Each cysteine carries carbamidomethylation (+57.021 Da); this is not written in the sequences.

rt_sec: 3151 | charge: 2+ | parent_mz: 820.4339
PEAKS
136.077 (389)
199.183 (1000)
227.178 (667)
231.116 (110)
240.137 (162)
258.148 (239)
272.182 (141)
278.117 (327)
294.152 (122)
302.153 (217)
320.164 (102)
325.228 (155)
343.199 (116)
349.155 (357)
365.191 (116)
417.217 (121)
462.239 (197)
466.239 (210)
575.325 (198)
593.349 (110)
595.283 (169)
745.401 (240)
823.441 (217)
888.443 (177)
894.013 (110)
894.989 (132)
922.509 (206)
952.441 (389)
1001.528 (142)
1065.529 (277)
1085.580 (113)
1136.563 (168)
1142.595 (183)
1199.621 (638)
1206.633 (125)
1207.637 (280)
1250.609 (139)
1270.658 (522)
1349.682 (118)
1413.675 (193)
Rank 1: IIYNAIDEIETAM(+15.99)K (fairly confident, 90%)
Modifications: oxidation on M13
Molecular formula: C72H118N16O25S
Mass error: +21.8 ppm
Explained intensity: 56%
Cleavages seen: 9 of 13
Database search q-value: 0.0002
Residues whose order the peaks leave open: D7-I9, M13-K14
Labelled peaks: 294.152 y2+ | 365.191 y3+ | 466.239 y4+ | 595.283 y5+ | 952.441 y8+ | 1065.529 y9+ | 1136.563 y10+ | 1250.609 y11+ | 1413.675 y12+ | 227.178 b2+ | 575.325 b5+ | 888.443 y8-CH4SO+ | 1001.528 y9-CH4SO+ | 1349.682 y12-CH4SO+ | 199.183 a2+ | 278.117 int. YN | 349.155 int. YNA | 462.239 int. IYNA | 136.077 immonium Y
Probably mixed in: VGTIAGGYVTEGFITR, 2+, precursor 820.95. Ions: 258.148 b3+ | 593.349 y5+ | 823.441 y7+ | 922.509 y8+ | 1085.580 y9+ | 1142.595 y10+ | 1199.621 y11+ | 1270.658 y12+

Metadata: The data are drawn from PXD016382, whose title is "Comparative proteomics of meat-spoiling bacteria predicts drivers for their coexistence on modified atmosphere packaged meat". Recorded for this sample: material: bacterial cells; medium: meat simulation medium; time: exponential growth phase. The digesting enzyme was trypsin. Fragmentation by HCD; spectra measured on Q Exactive HF-X.